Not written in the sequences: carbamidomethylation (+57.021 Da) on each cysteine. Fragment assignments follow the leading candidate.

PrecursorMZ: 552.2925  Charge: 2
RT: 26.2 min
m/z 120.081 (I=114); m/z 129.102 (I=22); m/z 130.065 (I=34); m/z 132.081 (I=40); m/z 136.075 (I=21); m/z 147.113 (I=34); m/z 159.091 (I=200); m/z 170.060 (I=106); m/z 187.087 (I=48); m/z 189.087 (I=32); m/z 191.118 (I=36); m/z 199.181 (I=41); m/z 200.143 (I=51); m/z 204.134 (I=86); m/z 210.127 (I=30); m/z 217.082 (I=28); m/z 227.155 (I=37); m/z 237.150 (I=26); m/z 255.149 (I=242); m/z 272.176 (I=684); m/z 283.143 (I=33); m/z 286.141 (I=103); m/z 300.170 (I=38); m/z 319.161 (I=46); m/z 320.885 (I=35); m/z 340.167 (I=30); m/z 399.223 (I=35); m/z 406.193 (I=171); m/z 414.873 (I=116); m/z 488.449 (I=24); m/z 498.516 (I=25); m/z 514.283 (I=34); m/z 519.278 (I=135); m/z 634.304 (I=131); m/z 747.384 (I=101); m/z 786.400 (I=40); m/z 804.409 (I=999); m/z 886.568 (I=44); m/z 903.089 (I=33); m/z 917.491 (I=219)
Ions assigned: 147.11 y(1) +K; 204.13 y(2) +G; 319.16 y(3) +N(+0.98); 406.19 y(4) +S; 519.28 y(5) +L; 634.30 y(6) +D; 747.38 y(7) +L; 804.41 y(8) +G; 917.49 y(9) +I; 300.17 b(2) +WI; 129.10 y(1)-H2O; 786.40 y(8)-H2O; 272.18 a(2); 286.14 GLD internal; 399.22 IGLD internal; 159.09 immonium W
Top hit: WIGLDLSN(+0.98)GK
Certainty: high
Also possible: none found
Mods: deamidation on N8; Monoisotopic mass: 1102.5659 Da; Mass error: +4.1 ppm; Organism: Homo sapiens; Order taken from the database: none

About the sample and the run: Taxon: Homo sapiens. Sample details: run type: fraction series; strain: HEK293; material: cells; fraction: 06. Protease used: trypsin. Fragmentation = HCD.